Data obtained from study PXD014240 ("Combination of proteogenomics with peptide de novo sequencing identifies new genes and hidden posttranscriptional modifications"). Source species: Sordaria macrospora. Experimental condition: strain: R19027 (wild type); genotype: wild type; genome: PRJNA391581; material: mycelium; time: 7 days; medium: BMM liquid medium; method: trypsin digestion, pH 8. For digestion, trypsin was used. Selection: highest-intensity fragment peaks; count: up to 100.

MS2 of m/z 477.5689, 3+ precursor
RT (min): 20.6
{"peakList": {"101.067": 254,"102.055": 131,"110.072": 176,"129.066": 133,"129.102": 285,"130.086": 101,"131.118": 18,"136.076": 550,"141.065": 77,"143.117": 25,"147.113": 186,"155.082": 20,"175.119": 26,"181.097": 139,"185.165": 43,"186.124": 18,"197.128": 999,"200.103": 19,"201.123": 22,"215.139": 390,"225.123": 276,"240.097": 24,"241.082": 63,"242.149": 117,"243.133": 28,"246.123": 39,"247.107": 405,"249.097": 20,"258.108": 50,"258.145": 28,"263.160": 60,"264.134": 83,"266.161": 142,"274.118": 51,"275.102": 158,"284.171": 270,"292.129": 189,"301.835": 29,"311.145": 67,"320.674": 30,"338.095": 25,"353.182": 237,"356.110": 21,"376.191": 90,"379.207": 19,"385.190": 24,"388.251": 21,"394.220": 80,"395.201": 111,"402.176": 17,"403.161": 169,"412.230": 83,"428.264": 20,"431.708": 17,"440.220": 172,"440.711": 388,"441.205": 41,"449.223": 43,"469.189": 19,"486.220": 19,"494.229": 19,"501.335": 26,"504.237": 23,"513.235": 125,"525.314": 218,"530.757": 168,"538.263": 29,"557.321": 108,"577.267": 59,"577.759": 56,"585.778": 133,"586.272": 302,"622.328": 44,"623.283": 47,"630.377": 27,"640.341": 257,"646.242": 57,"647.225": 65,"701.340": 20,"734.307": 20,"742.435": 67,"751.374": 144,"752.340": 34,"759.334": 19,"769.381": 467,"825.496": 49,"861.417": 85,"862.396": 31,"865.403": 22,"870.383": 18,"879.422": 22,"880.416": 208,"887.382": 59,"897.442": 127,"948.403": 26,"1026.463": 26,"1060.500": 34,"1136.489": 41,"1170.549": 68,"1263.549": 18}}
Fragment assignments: 147.113 (y1 +K) | 284.171 (y2 +H) | 412.230 (y3 +Q) | 525.314 (y4 +L) | 263.160 (y4(2+)) | 640.341 (y5 +D) | 320.674 (y5(2+)) | 769.381 (y6 +E) | 897.442 (y7 +Q) | 449.223 (y7(2+)) | 1060.500 (y8 +Y) | 530.757 (y8(2+)) | 243.133 (b2 +EL) | 129.102 (y1-H2O) | 130.086 (y1-NH3) | 266.161 (y2-H2O) | 394.220 (y3-H2O) | 395.201 (y3-NH3) | 622.328 (y5-H2O) | 751.374 (y6-H2O) | 376.191 (y6-H2O(2+)) | 880.416 (y7-NH3) | 440.220 (y7-H2O(2+)) | 440.711 (y7-NH3(2+)) | 1170.549 (y9-H2O) | 585.778 (y9-H2O(2+)) | 586.272 (y9-NH3(2+)) | 225.123 (b2-H2O) | 353.182 (b3-H2O) | 102.055 (a1) | 215.139 (a2) | 240.097 (internal QE-H2O) | 242.149 (internal LQ) | 258.108 (internal QE) | 264.134 (internal QY-CO) | 292.129 (internal QY) | 379.207 (internal LQH) | 486.220 (internal QEDL) | 110.072 (immonium H) | 136.076 (immonium Y)
Top candidate: ELQYQEDLQHK
Assignment confidence: secure, 99%
Modified residues: none | Chemical formula: C62H95N17O22 | Calculated mass: 1429.6838 Da | Precursor mass error: +0.8 ppm | Backbone bonds with an ion: 9 of 10 | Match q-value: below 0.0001 | From protein: Protein kinase domain-containing protein (SMACR_00538, A0A8S8ZXC2) | Taxon: Sordaria macrospora